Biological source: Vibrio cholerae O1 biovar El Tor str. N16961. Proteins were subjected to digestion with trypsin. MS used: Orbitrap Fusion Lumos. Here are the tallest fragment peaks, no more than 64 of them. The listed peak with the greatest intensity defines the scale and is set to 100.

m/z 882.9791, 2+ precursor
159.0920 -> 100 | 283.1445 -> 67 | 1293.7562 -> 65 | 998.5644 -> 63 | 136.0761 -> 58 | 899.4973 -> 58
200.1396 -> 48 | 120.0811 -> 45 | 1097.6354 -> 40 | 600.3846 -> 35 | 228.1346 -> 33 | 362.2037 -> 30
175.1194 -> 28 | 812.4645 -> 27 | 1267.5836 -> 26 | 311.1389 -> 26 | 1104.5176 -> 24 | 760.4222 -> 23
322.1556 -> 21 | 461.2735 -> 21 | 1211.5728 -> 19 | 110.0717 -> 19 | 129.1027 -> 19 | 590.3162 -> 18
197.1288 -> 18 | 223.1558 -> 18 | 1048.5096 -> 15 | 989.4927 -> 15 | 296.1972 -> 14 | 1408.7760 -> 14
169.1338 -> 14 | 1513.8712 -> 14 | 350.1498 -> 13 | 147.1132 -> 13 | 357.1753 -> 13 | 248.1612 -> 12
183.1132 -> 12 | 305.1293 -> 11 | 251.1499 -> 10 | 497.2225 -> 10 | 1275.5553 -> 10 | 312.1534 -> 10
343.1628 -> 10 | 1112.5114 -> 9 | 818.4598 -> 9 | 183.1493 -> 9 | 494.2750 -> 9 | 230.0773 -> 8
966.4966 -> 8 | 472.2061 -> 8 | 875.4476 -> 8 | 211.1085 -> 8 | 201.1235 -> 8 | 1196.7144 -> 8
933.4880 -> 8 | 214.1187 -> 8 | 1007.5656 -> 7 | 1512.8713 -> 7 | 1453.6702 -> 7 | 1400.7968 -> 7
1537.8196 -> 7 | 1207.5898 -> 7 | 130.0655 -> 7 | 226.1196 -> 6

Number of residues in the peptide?
17 amino acid residues.

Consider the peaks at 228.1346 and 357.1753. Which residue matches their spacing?
The distance between the peaks is 129.0407, which fits the residue mass of glutamate (E), 129.0426.

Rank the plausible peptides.
* NLEDPVVVSPDLGGVVR, probability 99%

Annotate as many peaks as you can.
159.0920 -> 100 unknown | 283.1445 -> 67 unknown | 1293.7562 -> 65 y13 | 998.5644 -> 63 y10 | 136.0761 -> 58 unknown | 899.4973 -> 58 y9
200.1396 -> 48 a2 | 120.0811 -> 45 unknown | 1097.6354 -> 40 y11 | 600.3846 -> 35 y6 | 228.1346 -> 33 b2 | 362.2037 -> 30 unknown
175.1194 -> 28 y1 | 812.4645 -> 27 y8 | 1267.5836 -> 26 unknown | 311.1389 -> 26 unknown | 1104.5176 -> 24 unknown | 760.4222 -> 23 unknown
322.1556 -> 21 unknown | 461.2735 -> 21 unknown | 1211.5728 -> 19 unknown | 110.0717 -> 19 unknown | 129.1027 -> 19 unknown | 590.3162 -> 18 unknown
197.1288 -> 18 unknown | 223.1558 -> 18 unknown | 1048.5096 -> 15 unknown | 989.4927 -> 15 unknown | 296.1972 -> 14 int PVV | 1408.7760 -> 14 y14
169.1338 -> 14 unknown | 1513.8712 -> 14 unknown | 350.1498 -> 13 unknown | 147.1132 -> 13 unknown | 357.1753 -> 13 b3 | 248.1612 -> 12 unknown
183.1132 -> 12 unknown | 305.1293 -> 11 unknown | 251.1499 -> 10 unknown | 497.2225 -> 10 unknown | 1275.5553 -> 10 unknown | 312.1534 -> 10 int DPV
343.1628 -> 10 int DLGG | 1112.5114 -> 9 unknown | 818.4598 -> 9 unknown | 183.1493 -> 9 unknown | 494.2750 -> 9 unknown | 230.0773 -> 8 unknown
966.4966 -> 8 unknown | 472.2061 -> 8 b4 | 875.4476 -> 8 unknown | 211.1085 -> 8 b2-NH3 | 201.1235 -> 8 unknown | 1196.7144 -> 8 unknown
933.4880 -> 8 unknown | 214.1187 -> 8 int GGV | 1007.5656 -> 7 unknown | 1512.8713 -> 7 unknown | 1453.6702 -> 7 unknown | 1400.7968 -> 7 unknown
1537.8196 -> 7 y15 | 1207.5898 -> 7 unknown | 130.0655 -> 7 unknown | 226.1196 -> 6 unknown
Further peaks fit a co-eluting peptide: FYWYDNDGLEVNTK [z=2] - y1 at 147.1132; y2 at 248.1612; b2 at 311.1389; y3 at 362.2037; y4 at 461.2735; b3 at 497.2225; y5 at 590.3162; y7 at 760.4222; y8 at 875.4476; y9 at 989.4927; y10 at 1104.5176; y11 at 1267.5836; y12 at 1453.6702